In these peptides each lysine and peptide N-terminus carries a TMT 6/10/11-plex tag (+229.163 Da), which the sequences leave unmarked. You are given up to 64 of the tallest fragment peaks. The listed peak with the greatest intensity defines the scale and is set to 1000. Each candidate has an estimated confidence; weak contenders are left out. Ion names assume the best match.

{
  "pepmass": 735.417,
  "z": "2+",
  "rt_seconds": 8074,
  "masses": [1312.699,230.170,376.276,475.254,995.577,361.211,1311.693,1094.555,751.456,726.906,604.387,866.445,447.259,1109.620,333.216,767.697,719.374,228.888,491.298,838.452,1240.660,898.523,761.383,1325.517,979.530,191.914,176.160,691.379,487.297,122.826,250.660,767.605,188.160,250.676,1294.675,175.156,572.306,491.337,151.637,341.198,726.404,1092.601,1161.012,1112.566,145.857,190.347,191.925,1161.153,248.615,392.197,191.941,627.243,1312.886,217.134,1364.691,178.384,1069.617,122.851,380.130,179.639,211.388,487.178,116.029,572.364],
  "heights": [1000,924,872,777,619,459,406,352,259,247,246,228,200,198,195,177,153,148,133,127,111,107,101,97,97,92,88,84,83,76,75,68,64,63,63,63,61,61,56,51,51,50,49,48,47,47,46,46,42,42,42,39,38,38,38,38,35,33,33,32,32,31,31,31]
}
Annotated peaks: 230.170 whole tag, 333.216 a1, 361.211 b1, 376.276 y1, 392.197 int PFF, 447.259 a2, 475.254 b2, 491.298 y2, 572.306 b3, 604.387 y3, 691.379 a4, 719.374 b4, 726.404 parent-H2O 2+, 726.906 parent-NH3 2+, 751.456 y4, 838.452 a5, 866.445 b5, 898.523 y5, 979.530 b6, 995.577 y6, 1092.601 y7-NH3, 1094.555 b7, 1109.620 y7
Top candidate: MNPFFLDK
Chance of being right: 99%
Modified residues: only the fixed ones | Theoretical neutral mass: 1468.8154 Da | Share of listed intensity explained: 63% | Cleavages seen: 7 of 7 | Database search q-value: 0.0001 | Source protein: Carbamoyl phosphate synthase large chain (carB, A0A5P5ZBW6) | Location: 454-461 | Taxon: Lacticaseibacillus rhamnosus

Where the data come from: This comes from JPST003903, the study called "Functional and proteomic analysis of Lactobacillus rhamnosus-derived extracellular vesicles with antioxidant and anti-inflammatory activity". Origin (species): Lacticaseibacillus rhamnosus. Sample details: strain: BS-Pro-8 (KCTC 15876BP); material: bacterial vesicles (extracellular vesicles and cell-derived vesicles, pooled); method: TMT 6-plex, nano-LC C18, Orbitrap Exploris 480; tmt channels: extracellular vesicles and cell-derived vesicles. enzyme=trypsin. Fragmented by HCD.